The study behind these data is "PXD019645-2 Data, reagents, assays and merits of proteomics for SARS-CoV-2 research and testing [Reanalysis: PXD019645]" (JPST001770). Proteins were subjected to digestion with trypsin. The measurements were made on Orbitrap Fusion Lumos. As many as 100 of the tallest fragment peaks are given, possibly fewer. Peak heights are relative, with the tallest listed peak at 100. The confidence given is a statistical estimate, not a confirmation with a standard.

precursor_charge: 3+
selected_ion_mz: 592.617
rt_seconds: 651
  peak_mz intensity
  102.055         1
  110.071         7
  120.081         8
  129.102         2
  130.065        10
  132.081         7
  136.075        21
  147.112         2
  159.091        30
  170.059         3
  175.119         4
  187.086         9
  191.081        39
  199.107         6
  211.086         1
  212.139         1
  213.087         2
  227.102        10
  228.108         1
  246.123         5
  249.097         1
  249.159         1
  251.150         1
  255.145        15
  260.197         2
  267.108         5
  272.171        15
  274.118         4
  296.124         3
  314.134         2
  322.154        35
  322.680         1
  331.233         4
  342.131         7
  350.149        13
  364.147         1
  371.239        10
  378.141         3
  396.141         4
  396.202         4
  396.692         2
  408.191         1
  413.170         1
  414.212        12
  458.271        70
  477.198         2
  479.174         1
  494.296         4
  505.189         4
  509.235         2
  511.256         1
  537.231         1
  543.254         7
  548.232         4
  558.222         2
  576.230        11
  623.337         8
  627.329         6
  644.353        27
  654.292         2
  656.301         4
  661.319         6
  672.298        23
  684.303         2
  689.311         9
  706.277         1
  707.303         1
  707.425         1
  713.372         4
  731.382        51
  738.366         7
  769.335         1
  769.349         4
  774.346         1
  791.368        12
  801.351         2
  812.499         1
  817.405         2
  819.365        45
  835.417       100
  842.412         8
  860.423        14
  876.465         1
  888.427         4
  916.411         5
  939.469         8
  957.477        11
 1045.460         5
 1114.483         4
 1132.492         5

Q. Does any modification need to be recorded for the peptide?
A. No reportable modification.

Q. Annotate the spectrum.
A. 175.12 [y1] | 272.17 [y2] | 371.24 [y3] | 458.27 [y4] | 644.35 [y5] | 322.68 [y5++] | 731.38 [y6] | 860.42 [y7] | 957.48 [y8] | 414.21 [b3] | 543.25 [b4] | 672.30 [b5] | 819.37 [b6] | 916.41 [b7] | 1045.46 [b8] | 1132.49 [b9] | 255.15 [y2-NH3] | 627.33 [y5-NH3] | 713.37 [y6-H2O] | 842.41 [y7-H2O] | 939.47 [y8-H2O] | 396.20 [b3-H2O] | 654.29 [b5-H2O] | 1114.48 [b9-H2O] | 249.16 [a2] | 791.37 [a6] | 888.43 [parent++] | 199.11 [PE-CO internal] | 227.10 [PE internal] | 246.12 [SW-CO internal] | 249.10 [HE-H2O internal] | 251.15 [LH internal] | 267.11 [HE internal] | 274.12 [SW internal] | 296.12 [PES-H2O internal] | 314.13 [PES internal] | 509.24 [LHEE internal] | 102.06 [immonium E] | 110.07 [immonium H] | 120.08 [immonium F] | 136.08 [immonium Y] | 159.09 [immonium W] | 228.11 [PE internal isotope]

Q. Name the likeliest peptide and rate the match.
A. YLHEEFPESWSVPR
Posterior probability: 0.99
Not ruled out: none found